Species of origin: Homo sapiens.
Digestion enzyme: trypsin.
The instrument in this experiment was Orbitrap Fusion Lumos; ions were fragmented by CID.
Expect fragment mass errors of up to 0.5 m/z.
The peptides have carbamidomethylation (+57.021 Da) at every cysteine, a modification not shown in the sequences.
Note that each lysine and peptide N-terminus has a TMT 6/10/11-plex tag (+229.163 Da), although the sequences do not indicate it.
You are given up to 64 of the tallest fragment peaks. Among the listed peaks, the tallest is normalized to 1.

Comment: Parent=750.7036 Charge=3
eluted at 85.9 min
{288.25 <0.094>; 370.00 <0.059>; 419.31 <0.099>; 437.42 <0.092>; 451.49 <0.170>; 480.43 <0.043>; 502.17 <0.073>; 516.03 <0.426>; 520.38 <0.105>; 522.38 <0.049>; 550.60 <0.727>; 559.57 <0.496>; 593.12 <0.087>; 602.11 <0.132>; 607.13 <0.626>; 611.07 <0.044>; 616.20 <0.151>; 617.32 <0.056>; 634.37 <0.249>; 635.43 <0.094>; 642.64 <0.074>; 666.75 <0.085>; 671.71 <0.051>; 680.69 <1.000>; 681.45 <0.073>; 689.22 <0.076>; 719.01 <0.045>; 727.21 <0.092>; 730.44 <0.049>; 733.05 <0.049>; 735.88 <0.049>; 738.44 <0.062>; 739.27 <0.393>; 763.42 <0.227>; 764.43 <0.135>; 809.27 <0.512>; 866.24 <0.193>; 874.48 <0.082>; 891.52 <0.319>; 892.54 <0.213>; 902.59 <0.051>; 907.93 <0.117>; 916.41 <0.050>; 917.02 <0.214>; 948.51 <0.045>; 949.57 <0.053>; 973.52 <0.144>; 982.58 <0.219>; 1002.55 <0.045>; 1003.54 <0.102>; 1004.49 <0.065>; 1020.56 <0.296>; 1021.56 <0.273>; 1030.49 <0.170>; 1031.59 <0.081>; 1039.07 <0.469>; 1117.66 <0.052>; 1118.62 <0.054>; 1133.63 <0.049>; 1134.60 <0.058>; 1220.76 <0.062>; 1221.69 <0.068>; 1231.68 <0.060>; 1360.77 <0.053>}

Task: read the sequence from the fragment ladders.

With a charge of 3+, the precursor at m/z 750.7036 amounts to 2249.089 Da as a neutral molecule.

For the y series, read from the C-terminus and start from water plus a proton (19.018):
y2 288.25: +269.23 = possibly L/I + R (order not shown)
y3 419.31: +131.06 = M
y4 520.38: +101.07 = T
y5 634.37: +113.99 = N
y6 763.42: +129.05 = E
y7 891.52: +128.10 = Q
y8 1020.56: +129.04 = E
y9 1133.63: +113.07 = L/I
y10 1220.76: +87.13 = S
Taking the last y ion from MH+ leaves 1029.34 = a gap, not read here

b-ion ladder, read starting at the N-terminus, from a single proton (1.007):
b2 480.43: +479.42 = possibly H + L/I, or S + Y, after taking off the terminal +229.16 (order not shown)
b4 738.44: +258.01 = a mass that would fit E + E
b6 1030.49: +292.05 = possibly E + Y (order not shown)
b7 1117.66: +87.17 = S

That gives [479.42 Da][258.01 Da][292.05 Da]SLEQENTM[269.23 Da]; these steps do not settle the rest. L = Leu or Ile.

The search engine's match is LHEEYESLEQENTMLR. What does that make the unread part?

479.42 Da is (tmt)-LH, whose residues add up to 479.306.
258.01 Da is EE, whose residues add up to 258.085.
292.05 Da is YE, whose residues add up to 292.106.
269.23 Da is LR, whose residues add up to 269.185.
Total: 2249.084 Da calculated, 2249.089 Da from the precursor.

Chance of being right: 99%
Assignments: 288.25 y2 | 419.31 y3 | 520.38 y4 | 634.37 y5 | 763.42 y6 | 891.52 y7 | 1020.56 y8 | 1133.63 y9 | 1220.76 y10 | 611.07 y10^2 | 480.43 b2 | 738.44 b4 | 370.00 b4^2 | 451.49 b5^2 | 1030.49 b6 | 516.03 b6^2 | 1117.66 b7 | 559.57 b7^2 | 616.20 b8^2 | 680.69 b9^2 | 809.27 b11^2 | 866.24 b12^2 | 916.41 b13^2 | 874.48 y7-NH3 | 1003.54 y8-NH3 | 607.13 b8-H2O^2 | 635.43 y5 isotope | 764.43 y6 isotope | 892.54 y7 isotope | 1004.49 y8-NH3 isotope | 1031.59 b6 isotope